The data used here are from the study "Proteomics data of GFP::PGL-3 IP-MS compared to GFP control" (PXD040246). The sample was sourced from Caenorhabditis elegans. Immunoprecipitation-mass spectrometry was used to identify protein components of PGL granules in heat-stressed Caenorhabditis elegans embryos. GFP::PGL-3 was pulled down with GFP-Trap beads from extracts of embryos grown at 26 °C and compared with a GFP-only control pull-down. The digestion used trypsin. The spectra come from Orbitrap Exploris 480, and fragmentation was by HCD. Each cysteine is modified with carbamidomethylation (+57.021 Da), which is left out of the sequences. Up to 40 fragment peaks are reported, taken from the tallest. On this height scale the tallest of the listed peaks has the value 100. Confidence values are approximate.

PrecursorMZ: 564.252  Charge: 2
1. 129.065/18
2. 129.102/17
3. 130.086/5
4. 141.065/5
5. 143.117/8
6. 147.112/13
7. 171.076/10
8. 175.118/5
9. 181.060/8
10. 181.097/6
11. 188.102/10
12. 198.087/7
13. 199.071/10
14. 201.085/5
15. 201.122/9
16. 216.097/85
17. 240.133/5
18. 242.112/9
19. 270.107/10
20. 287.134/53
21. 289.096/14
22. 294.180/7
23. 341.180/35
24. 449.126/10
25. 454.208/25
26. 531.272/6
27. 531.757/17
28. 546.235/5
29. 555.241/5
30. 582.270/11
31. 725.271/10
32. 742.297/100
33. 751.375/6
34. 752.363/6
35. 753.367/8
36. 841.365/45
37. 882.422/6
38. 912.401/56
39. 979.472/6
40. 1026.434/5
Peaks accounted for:
* 147.112 = y1 +K
* 294.180 = y2 +F
* 454.208 = y3 +C
* 582.270 = y4 +Q
* 742.297 = y5 +C
* 841.365 = y6 +V
* 912.401 = y7 +A
* 216.097 = b2 +TN
* 287.134 = b3 +A
* 546.235 = b5 +VC
* 129.102 = y1-H2O
* 130.086 = y1-NH3
* 725.271 = y5-NH3
* 198.087 = b2-H2O
* 199.071 = b2-NH3
* 270.107 = b3-NH3
* 188.102 = a2
* 555.241 = p-H2O^2
* 289.096 = int CQ
* 449.126 = int CQC
Match: TNAVCQCFK
Reliability: 99%
Modified residues: only the fixed ones | Calculated mass: 1126.4900 Da | Backbone bonds with an ion: 7 of 8 | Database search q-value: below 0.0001 | From protein: GTP-binding protein (raga-1, Q22743) | Precursor neutral mass: 1126.489 Da | Residues the ladder does not order: T1-N2